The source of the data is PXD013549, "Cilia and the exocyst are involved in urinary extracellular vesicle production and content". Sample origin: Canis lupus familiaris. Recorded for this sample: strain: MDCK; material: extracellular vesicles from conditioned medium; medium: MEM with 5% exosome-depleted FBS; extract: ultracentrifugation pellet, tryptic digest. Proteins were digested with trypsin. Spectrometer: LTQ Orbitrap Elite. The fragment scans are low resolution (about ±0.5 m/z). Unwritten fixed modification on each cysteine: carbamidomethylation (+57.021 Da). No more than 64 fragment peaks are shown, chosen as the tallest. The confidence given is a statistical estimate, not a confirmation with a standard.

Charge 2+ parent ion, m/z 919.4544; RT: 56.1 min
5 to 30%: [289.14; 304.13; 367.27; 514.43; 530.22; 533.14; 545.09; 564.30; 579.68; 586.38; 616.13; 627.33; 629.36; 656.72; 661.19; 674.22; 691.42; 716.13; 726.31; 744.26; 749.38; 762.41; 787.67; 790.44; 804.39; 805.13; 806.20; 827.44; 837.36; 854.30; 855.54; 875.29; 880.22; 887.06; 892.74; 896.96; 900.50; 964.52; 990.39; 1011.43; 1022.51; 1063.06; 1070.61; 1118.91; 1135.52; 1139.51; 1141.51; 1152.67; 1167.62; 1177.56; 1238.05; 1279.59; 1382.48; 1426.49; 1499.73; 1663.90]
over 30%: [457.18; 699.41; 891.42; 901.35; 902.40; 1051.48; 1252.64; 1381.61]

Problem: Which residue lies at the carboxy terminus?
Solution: R = arginine.

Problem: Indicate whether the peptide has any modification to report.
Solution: The answer is no.

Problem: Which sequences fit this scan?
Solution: INLANCTSHQIEPANR
P(correct): 99%

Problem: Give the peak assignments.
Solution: 289.14 y2; 457.18 y4; 586.38 y5; 699.41 y6; 827.44 y7; 964.52 y8; 1051.48 y9; 1152.67 y10; 656.72 y11++; 749.38 y13++; 1011.43 b9; 1139.51 b10; 1252.64 b11; 1381.61 b12; 691.42 b12++; 1663.90 b15; 1135.52 y10-NH3; 1382.48 b12 isotope